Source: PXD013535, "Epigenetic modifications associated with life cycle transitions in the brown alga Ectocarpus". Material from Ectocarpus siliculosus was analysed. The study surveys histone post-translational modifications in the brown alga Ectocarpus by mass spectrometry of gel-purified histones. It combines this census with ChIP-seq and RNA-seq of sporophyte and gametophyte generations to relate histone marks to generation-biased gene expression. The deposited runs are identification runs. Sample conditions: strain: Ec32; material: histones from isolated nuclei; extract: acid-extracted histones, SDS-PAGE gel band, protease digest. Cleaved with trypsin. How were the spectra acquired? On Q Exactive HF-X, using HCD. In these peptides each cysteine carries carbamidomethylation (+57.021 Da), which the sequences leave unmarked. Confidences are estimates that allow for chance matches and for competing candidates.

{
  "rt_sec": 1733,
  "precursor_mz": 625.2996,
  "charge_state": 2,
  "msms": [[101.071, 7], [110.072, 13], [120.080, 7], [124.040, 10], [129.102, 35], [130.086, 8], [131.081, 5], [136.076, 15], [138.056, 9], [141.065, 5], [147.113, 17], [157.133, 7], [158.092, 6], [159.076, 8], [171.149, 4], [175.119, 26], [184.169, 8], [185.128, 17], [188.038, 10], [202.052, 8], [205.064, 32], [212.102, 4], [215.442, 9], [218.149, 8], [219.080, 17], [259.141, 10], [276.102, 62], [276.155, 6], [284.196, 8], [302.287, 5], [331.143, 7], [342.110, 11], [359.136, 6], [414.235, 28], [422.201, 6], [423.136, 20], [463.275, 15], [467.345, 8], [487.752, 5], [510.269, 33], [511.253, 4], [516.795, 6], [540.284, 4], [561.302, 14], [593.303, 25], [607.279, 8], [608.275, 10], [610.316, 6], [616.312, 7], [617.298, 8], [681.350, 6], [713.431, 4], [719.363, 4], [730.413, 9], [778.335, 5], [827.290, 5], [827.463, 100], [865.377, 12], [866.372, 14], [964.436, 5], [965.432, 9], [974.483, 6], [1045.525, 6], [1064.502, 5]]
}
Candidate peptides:
- GM(ox)AM(ox)PPSAASVAK (confidence 99%)
Mods: oxidation on M2 and oxidation on M4 | Calculated monoisotopic mass: 1248.5842 Da | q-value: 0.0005 | Protein's organism: Ectocarpus siliculosus | Measured neutral mass: 1248.585 Da
Fragment matches:
* 827.463 = y9
* 276.102 = b3
* 129.102 = y1-H2O
* 205.064 = b2
* 414.235 = y9 2+
* 593.303 = prec-CH4SO 2+
* 423.136 = b4
* 147.113 = y1
* 730.413 = y8
* 130.086 = y1-NH3
* 218.149 = y2
* 359.136 = b4-CH4SO
* 1045.525 = y11
* 487.752 = y10 2+
* 141.065 = b2-CH4SO
* 212.102 = b3-CH4SO
* 511.253 = internal PPSAAS